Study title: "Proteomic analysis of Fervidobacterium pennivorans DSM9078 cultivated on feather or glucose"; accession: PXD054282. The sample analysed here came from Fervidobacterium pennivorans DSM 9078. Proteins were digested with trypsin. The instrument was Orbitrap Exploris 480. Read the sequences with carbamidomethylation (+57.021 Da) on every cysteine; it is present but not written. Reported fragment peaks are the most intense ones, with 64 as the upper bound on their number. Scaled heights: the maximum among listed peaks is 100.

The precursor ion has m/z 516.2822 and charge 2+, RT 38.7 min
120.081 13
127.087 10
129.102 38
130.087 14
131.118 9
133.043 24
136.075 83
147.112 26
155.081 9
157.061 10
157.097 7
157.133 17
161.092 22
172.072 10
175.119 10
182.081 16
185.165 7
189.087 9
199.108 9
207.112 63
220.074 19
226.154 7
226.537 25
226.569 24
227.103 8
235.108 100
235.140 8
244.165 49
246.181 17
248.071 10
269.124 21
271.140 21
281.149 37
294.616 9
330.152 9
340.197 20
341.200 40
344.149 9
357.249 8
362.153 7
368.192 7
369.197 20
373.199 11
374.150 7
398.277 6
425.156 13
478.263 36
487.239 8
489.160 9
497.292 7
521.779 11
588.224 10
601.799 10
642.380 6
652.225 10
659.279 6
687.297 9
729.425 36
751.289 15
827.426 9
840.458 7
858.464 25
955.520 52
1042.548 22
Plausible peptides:
  TSNCVLLPK - 40%
  TSNCVLIPK - 40%
Interpreted peaks (first sequence):
y1-H2O: 129.102
y1-NH3: 130.087
imm C(cam): 133.043
y1: 147.112
a2: 161.092
b2: 189.087
y2-H2O: 226.154
y2: 244.165
y3: 357.249
y6: 729.425